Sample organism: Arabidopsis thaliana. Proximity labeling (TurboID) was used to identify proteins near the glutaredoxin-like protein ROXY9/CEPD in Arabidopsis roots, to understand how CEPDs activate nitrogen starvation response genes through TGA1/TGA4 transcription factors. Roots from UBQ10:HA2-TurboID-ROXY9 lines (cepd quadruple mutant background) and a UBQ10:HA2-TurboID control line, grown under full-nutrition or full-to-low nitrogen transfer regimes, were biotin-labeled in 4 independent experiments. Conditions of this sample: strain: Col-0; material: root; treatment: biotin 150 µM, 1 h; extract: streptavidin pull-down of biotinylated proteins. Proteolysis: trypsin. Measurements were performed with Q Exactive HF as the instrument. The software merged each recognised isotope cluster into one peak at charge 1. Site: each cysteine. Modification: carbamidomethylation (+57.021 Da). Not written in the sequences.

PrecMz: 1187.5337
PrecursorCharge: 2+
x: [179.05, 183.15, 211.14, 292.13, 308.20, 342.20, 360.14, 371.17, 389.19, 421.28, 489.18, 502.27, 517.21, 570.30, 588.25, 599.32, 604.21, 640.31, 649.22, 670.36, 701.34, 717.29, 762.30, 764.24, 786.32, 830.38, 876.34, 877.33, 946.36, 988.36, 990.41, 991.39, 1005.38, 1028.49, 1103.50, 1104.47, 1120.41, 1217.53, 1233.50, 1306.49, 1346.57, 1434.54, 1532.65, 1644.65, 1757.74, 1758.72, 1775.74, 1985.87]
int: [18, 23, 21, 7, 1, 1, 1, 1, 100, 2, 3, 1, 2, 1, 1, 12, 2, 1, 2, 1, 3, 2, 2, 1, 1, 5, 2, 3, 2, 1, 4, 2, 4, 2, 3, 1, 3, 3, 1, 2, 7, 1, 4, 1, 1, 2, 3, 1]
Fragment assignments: 179.05 is y1 | 292.13 is y2 | 389.19 is y3 | 502.27 is y4 | 599.32 is y5 | 670.36 is y6 | 1028.49 is y9 | 342.20 is b3 | 570.30 is b5 | 701.34 is b6 | 830.38 is b7 | 990.41 is b8 | 1103.50 is b9 | 1217.53 is b10 | 1346.57 is b11 | 1532.65 is b12 | 1775.74 is b15 | 1985.87 is b17 | 371.17 is y3-H2O | 1757.74 is b15-H2O | 1758.72 is b15-NH3 | 183.15 is internal PI-CO | 211.14 is internal PI | 308.20 is internal PIP | 360.14 is internal PMM | 421.28 is internal PIPI | 489.18 is internal PMME | 517.21 is internal ECLN | 649.22 is internal PMMEC | 762.30 is internal PMMECL
Top hit: IIDPMMECLNEWN(+0.98)GAPIPIC (fairly confident)
Mods: deamidation on N13
Monoisotopic mass: 2373.0513 Da
Explained intensity: 88%
Bond coverage: 15 of 19
Observed mass: 2373.053 Da
Order not shown by the fragments: I1-D3, P4-M5, N13-G14